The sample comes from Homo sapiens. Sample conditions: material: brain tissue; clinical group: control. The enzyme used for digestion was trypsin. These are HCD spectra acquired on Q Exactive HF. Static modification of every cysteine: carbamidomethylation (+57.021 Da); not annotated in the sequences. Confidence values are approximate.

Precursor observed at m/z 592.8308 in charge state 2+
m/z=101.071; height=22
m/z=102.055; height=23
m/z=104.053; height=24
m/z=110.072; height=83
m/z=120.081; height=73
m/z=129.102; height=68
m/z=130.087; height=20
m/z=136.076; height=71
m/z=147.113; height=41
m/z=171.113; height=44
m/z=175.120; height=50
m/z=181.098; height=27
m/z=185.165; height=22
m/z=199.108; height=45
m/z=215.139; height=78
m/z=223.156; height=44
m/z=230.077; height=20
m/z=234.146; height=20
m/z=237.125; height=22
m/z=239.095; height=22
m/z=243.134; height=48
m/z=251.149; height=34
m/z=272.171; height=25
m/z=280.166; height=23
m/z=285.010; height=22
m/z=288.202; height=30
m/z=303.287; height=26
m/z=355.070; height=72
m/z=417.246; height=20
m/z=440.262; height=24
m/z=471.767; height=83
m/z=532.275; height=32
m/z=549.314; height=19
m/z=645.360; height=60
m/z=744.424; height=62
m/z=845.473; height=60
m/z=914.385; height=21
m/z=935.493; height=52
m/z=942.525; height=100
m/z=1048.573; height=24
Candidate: LEPTVIDEIR - high
PTMs: none
Formula: C52H89N13O18
Monoisotopic mass: 1183.6449 Da
Cleavages seen: 8 of 9
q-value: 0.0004
Source protein: Tubulin alpha-4A chain (TUBA4A, P68366)
Protein positions: 70-79
Measured neutral mass: 1183.647 Da
Peptide ends: one end was not made by the enzyme
Stretches of unproven order: L1-E2
Fragment annotation: y8 (942.525), y8²⁺ (471.767), a2 (215.139), y6 (744.424), y7 (845.473), y5 (645.360), y1 (175.120), b2 (243.134), y4 (532.275), y2 (288.202), immonium E (102.055), y3 (417.246)